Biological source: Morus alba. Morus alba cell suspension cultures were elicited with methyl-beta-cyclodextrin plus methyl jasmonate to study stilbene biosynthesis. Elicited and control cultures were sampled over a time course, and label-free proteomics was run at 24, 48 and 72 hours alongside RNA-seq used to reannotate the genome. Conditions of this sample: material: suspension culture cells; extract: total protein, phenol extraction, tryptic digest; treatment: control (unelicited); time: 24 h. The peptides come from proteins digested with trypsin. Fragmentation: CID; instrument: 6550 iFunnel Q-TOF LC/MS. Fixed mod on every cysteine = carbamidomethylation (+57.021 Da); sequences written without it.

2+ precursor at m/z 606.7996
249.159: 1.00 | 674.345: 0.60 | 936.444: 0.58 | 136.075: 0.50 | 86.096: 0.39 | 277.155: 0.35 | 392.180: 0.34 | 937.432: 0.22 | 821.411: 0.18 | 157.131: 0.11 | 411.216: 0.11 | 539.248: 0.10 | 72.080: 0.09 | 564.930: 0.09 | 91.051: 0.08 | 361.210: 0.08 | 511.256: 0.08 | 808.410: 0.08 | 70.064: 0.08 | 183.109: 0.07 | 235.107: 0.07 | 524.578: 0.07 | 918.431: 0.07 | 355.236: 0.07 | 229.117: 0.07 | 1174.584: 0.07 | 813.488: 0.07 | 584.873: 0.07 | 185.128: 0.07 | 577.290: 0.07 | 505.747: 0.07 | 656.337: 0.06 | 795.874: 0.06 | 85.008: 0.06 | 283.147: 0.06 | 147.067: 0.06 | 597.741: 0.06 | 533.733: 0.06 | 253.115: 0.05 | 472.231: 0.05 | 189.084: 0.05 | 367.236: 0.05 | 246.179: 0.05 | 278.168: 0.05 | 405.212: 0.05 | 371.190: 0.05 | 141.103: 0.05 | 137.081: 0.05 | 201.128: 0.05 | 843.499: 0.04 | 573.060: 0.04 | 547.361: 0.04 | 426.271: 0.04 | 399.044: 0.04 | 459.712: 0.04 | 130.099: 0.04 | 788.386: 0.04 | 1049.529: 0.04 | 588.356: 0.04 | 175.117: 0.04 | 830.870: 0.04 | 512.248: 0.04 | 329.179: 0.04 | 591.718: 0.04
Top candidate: YIDFPTDSVR
Chance of being right: 99%
Mods: none | Bonds covered: 6 of 9 | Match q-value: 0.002
Ions assigned:
a(2): 249.159
y(6): 674.345
y(8): 936.444
imm Y: 136.075
imm L/I: 86.096
b(2): 277.155
b(3): 392.180
y(7): 821.411
y(7)(2+): 411.216
b(4): 539.248
imm V: 72.080
a(4): 511.256
imm P: 70.064
y(8)-H2O: 918.431
internal ID: 229.117
y(5): 577.290
y(6)-H2O: 656.337
y(8)-H2O(2+): 459.712
y(9): 1049.529
y(1): 175.117